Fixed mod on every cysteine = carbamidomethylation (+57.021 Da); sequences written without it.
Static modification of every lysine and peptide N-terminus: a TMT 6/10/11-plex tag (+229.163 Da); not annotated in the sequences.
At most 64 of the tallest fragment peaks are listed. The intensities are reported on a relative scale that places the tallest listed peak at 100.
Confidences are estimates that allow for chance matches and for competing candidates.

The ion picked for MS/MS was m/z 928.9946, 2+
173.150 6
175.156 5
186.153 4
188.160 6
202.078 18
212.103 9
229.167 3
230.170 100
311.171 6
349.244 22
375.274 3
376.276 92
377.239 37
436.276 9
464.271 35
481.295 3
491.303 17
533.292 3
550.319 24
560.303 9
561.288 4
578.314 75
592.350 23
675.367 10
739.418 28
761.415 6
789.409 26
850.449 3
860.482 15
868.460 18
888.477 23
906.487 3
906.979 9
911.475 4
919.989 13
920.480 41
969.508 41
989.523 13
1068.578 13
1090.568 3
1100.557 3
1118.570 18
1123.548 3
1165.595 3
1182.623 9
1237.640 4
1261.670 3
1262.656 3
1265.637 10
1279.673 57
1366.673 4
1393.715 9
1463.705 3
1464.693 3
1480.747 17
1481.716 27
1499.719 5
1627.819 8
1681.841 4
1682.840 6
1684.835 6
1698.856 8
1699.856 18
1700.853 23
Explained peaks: 376.276 y1, 491.303 y2, 592.350 y3, 739.418 y4, 868.460 y5, 969.508 y6, 1068.578 y7, 1182.623 y8, 1279.673 y9, 1393.715 y10, 1480.747 y11, 377.239 b1, 464.271 b2, 578.314 b3, 675.367 b4, 789.409 b5, 888.477 b6, 989.523 b7, 1118.570 b8, 1265.637 b9, 1366.673 b10, 1481.716 b11, 850.449 y5-H2O, 1165.595 y8-NH3, 1261.670 y9-H2O, 1262.656 y9-NH3, 560.303 b3-H2O, 561.288 b3-NH3, 1100.557 b8-H2O, 1463.705 b11-H2O, 1464.693 b11-NH3, 349.244 a1, 436.276 a2, 550.319 a3, 761.415 a5, 860.482 a6, 1090.568 a8, 1237.640 a9, 919.989 p-H2O++, 920.480 p-NH3++, 212.103 NP internal, 311.171 PNV internal, 230.170 tag ion
Peptide call: FSNPNVTEFTDK
Certainty: confident
Other possibilities: nothing close
Monoisotopic mass: 1855.9722 Da; Mass error: +1.3 ppm; Matched intensity: 86%; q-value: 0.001; Measured neutral mass: 1855.975 Da

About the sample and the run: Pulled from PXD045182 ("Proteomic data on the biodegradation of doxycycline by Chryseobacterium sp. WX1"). Sample: Chryseobacterium sp. P567. The proteins underwent trypsin digestion. MS2 spectra: HCD, acquired on Orbitrap Exploris 480.